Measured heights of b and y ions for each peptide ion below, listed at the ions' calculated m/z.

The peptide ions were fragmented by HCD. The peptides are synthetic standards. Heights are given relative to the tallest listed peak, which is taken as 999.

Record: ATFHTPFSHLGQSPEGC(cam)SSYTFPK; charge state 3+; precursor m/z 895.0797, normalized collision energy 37
147.1128	230	y1+
173.0921	60	b2+
244.1656	999	y2+
328.1761	20	y5++
391.2340	180	y3+
457.2194	190	b4+
492.2816	60	y4+
513.7432	90	b9++
558.2671	420	b5+
598.7960	20	b11++
636.7819	20	y11++
655.3450	80	y5+
662.8253	30	b12++
706.3413	50	b13++
742.3770	60	y6+
802.3882	50	b7+
819.3890	70	b15++
829.4091	60	y7+
847.8997	30	b16++
889.4203	90	b8+
989.4397	40	y8+
1026.4792	40	b9+
1046.4612	110	y9+
1063.4860	40	y19++
1139.5632	40	b10+
1175.5038	30	y10+
1272.5565	170	y11+
1359.5885	60	y12+
1544.6686	40	y14+

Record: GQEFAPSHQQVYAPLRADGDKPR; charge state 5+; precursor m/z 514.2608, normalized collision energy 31
175.1190	70	y1+
186.0873	470	b2+
200.6370	20	y3++
272.1717	110	y2+
286.6612	90	y5++
315.1299	110	b3+
375.5439	160	y10+++
399.2229	60	y11+++
400.2667	400	y3+
453.5774	30	y12+++
457.7438	30	y8++
514.2858	290	y9++
515.2936	50	y4+
562.8122	909	y10++
571.9725	30	y15+++
572.3151	120	y5+
598.3307	649	y11++
617.6589	250	y16+++
646.6696	190	y17+++
679.0204	739	y18+++
679.8624	999	y12++
687.3420	20	y6+
702.6995	300	y19+++
729.3966	240	y13++
758.3792	30	y7+
793.4259	200	y14++
857.4552	210	y15++
925.9846	20	y16++
969.5007	50	y17++

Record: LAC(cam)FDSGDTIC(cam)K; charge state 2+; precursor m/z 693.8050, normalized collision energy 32
147.1128	100	y1+
185.1284	270	b2+
307.1435	809	y2+
345.1591	390	b3+
420.2275	180	y3+
521.2752	290	y4+
601.7444	110	y10++
607.2545	10	b5+
636.3021	80	y5+
693.3236	300	y6+
780.3557	629	y7+
895.3826	999	y8+
1042.4509	779	y9+
1202.4817	370	y10+
1273.5188	170	y11+

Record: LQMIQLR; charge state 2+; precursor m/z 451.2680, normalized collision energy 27
175.1190	40	y1+
242.1499	340	b2+
288.2030	40	y2+
373.1904	50	b3+
394.7260	20	y6++
416.2616	110	y3+
529.3456	200	y4+
660.3862	999	y5+
788.4447	110	y6+

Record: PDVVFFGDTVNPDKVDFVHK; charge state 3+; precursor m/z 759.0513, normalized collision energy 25
213.0870	482	b2+
284.1717	69	y2+
312.1554	689	b3+
411.2238	379	b4+
530.3085	103	y4+
542.7929	69	y9++
558.2922	172	b5+
599.8144	34	y10++
699.8724	69	y12++
705.3607	103	b6+
757.3859	69	y13++
785.8966	379	y14++
859.4308	517	y15++
932.9650	999	y16++
982.4993	482	y17++
1032.0334	276	y18++
1084.5786	69	y9+
1089.5470	172	y19++
1198.6215	34	y10+

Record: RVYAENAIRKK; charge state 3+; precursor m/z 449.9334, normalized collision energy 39
147.1128	390	y1+
256.1768	330	b2+
419.2401	579	b3+
431.3089	190	y3+
490.2773	999	b4+
544.3929	390	y4+
601.3436	200	b10++
615.4301	380	y5+
619.3198	659	b5+
729.4730	360	y6+
733.3628	250	b6+

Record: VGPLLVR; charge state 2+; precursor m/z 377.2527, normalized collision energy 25
157.0972	60	b2+
175.1190	20	y1+
254.1499	10	b3+
274.1874	40	y2+
299.2078	999	y5++
327.7185	130	y6++
387.2714	170	y3+
500.3555	110	y4+
597.4083	140	y5+
654.4297	250	y6+

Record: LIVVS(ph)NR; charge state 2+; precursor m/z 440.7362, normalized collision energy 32
175.1190	739	y1+
227.1754	999	b2+
289.1619	190	y2+
326.2438	60	b3+
327.6522	60	y5++
384.1942	120	y6++
456.1602	150	y3+
654.2971	350	y5+
767.3811	150	y6+

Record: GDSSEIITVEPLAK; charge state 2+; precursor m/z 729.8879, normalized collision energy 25
147.1128	30	y1+
173.0557	20	b2+
218.1499	30	y2+
260.0877	40	b3+
347.1198	20	b4+
428.2867	330	y4+
476.1623	190	b5+
557.3293	280	y5+
589.2464	320	b6+
656.3978	250	y6+
702.3304	160	b7+
757.4454	889	y7+
803.3781	50	b8+
870.5295	999	y8+
902.4465	30	b9+
983.6136	420	y9+
1031.4891	30	b10+
1112.6561	110	y10+
1199.6882	30	y11+

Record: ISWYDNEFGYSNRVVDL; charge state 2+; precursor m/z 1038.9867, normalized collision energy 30
132.1019	30	y1+
201.1234	140	b2+
247.1288	150	y2+
346.1973	40	y3+
387.2027	190	b3+
550.2660	60	b4+
601.3668	130	y5+
665.2930	80	b5+
715.4097	180	y6+
802.4418	619	y7+
816.8575	50	b13++
866.3917	20	b14++
908.3785	120	b7+
965.5051	270	y8+
1022.5266	999	y9+
1055.4469	30	b8+
1169.5950	829	y10+
1298.6376	270	y11+
1412.6804	330	y12+
1527.7074	370	y13+
1690.7708	170	y14+